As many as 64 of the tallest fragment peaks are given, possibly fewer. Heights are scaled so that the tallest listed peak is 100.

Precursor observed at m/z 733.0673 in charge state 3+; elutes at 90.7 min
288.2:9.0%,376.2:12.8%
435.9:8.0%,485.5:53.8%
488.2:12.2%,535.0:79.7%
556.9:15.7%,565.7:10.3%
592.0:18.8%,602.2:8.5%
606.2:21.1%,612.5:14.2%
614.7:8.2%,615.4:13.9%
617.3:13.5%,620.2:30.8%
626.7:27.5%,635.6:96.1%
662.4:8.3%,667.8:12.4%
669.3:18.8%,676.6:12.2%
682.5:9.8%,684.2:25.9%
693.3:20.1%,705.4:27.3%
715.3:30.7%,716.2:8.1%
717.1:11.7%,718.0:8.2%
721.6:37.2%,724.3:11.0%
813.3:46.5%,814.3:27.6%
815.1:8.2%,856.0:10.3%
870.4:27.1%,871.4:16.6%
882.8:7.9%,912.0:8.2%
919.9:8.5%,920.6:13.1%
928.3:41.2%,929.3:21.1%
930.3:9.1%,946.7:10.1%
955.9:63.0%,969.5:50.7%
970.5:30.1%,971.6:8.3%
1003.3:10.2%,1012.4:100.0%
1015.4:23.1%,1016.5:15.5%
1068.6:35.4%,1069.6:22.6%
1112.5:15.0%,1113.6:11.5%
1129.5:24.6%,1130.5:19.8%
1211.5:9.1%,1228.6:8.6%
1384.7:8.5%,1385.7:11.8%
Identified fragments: 288.2 = y2 | 488.2 = y4 | 617.3 = y5 | 813.3 = y7 | 928.3 = y8 | 1015.4 = y9 | 1129.5 = y10 | 565.7 = y10++ | 1228.6 = y11 | 614.7 = y11++ | 870.4 = b6 | 969.5 = b7 | 1068.6 = b8 | 535.0 = b8++ | 592.0 = b9++ | 635.6 = b10++ | 1384.7 = b11 | 693.3 = b11++ | 919.9 = b15++ | 955.9 = b16++ | 1012.4 = b17++ | 946.7 = b16-H2O++ | 485.5 = a3 or b7++ | 814.3 = y7 13C | 871.4 = b6 13C | 929.3 = y8 13C | 970.5 = b7 13C | 1016.5 = y9 13C | 1069.6 = b8 13C | 1130.5 = y10 13C
ID: [TMT6plex]-LGILDEVVNSDPVEEAIR
Estimated probability: 0.99
Other contenders: n/a
PTMs: a TMT 6/10/11-plex tag on the N-terminus
Calculated monoisotopic mass: 2196.1841 Da
Explained intensity: 65%

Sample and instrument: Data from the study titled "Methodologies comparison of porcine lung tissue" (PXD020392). Sample species: Sus scrofa domesticus. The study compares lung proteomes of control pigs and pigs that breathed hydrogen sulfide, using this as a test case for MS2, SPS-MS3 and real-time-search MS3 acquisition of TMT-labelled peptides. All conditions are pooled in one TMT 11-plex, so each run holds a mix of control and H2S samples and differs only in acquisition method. Experimental condition: material: lung tissue; tmt mix: control and hydrogen sulfide inhalation lung samples; fraction: fraction 4. Enzyme used for proteolysis: trypsin. Measured on Orbitrap Fusion Lumos (CID). Fragments were measured at unit resolution, so match them within 0.5 m/z.